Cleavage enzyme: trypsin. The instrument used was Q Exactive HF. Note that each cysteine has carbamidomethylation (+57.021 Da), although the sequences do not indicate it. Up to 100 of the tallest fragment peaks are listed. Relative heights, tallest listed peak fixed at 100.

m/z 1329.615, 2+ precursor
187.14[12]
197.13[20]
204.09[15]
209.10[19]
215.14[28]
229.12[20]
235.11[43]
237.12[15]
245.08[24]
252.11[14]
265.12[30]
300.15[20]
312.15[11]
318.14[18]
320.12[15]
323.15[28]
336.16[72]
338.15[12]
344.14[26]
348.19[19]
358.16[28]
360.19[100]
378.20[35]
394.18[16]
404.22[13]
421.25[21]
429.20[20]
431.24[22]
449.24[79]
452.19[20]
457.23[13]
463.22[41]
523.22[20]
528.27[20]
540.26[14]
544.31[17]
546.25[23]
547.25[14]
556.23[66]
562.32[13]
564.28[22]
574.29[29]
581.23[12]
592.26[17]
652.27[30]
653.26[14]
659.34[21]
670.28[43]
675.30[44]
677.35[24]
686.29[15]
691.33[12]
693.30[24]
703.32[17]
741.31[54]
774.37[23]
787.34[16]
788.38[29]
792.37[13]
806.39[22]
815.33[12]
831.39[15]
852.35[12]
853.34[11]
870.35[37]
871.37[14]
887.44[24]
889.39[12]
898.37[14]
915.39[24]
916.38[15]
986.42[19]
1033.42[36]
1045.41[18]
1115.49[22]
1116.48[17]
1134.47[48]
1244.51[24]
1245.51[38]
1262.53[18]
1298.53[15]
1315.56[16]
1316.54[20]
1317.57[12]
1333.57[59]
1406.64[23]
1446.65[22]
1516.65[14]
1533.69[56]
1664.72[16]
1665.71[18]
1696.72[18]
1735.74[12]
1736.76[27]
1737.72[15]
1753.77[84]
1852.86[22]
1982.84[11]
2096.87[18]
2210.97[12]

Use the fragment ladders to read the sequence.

A neutral mass of 2657.215 Da follows from the precursor at m/z 1329.615 with charge 2+.

Start at 19.018 (water plus a proton) and follow the y series from the C-terminus:
y? 556.23: +537.21 = a gap of unknown composition
y? 670.28: +114.05 = N
y? 741.31: +71.03 = A
y? 870.35: +129.04 = E
y? 1033.42: +163.07 = Y
y? 1134.47: +101.05 = T
y? 1262.53: +128.06 = Q
y? 1333.57: +71.04 = A
y? 1446.65: +113.08 = L/I
y? 1533.69: +87.04 = S
y? 1753.77: +220.08 = a mass that would fit G + Y
y? 1852.86: +99.09 = V
Gap from the last y ion to MH+: 805.36 = a gap of unknown composition

The b ladder begins at 1.007 (a proton) and is read from the N-terminus:
b2 215.14: +214.13 = a mass that would fit L/I + T
b3 378.20: +163.06 = Y
b4 449.24: +71.04 = A
b5 562.32: +113.08 = L/I
b6 677.35: +115.03 = D
b7 806.39: +129.04 = E

So far the sequence reads {214.13}YALDEV{220.08}SLAQTYEAN{537.21}, with masses in place of the unread parts. Mass does not tell L from I, so L stands for either.

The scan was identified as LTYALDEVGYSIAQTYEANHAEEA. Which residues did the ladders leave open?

- LT: calculated 214.132, observed 214.13
- GY: calculated 220.085, observed 220.08
- HAEEA: calculated 537.218, observed 537.21
Peptide mass: 2657.213 Da (calculated).

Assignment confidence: 0.99
Fragment ions: 556.23 y5, 670.28 y6, 741.31 y7, 870.35 y8, 1033.42 y9, 1134.47 y10, 1262.53 y11, 1333.57 y12, 1446.65 y13, 1533.69 y14, 1696.72 y15, 1753.77 y16, 1852.86 y17, 2096.87 y19, 215.14 b2, 378.20 b3, 449.24 b4, 562.32 b5, 677.35 b6, 806.39 b7, 652.27 y6-H2O, 653.26 y6-NH3, 852.35 y8-H2O, 853.34 y8-NH3, 1244.51 y11-H2O, 1245.51 y11-NH3, 1315.56 y12-H2O, 1316.54 y12-NH3, 1516.65 y14-NH3, 1735.74 y16-H2O, 1736.76 y16-NH3, 197.13 b2-H2O, 360.19 b3-H2O, 431.24 b4-H2O, 544.31 b5-H2O, 659.34 b6-H2O, 788.38 b7-H2O, 887.44 b8-H2O, 187.14 a2, 209.10 int. HA, 229.12 int. LD, 235.11 int. YA, 237.12 int. TY-CO, 245.08 int. DE, 252.11 int. NH, 265.12 int. TY, 300.15 int. ALD, 318.14 int. TYA-H2O, 323.15 int. ANH, 336.16 int. TYA, 338.15 int. HAE, 344.14 int. DEV, 348.19 int. YAL, 429.20 int. ALDE, 452.19 int. EANH, 463.22 int. YALD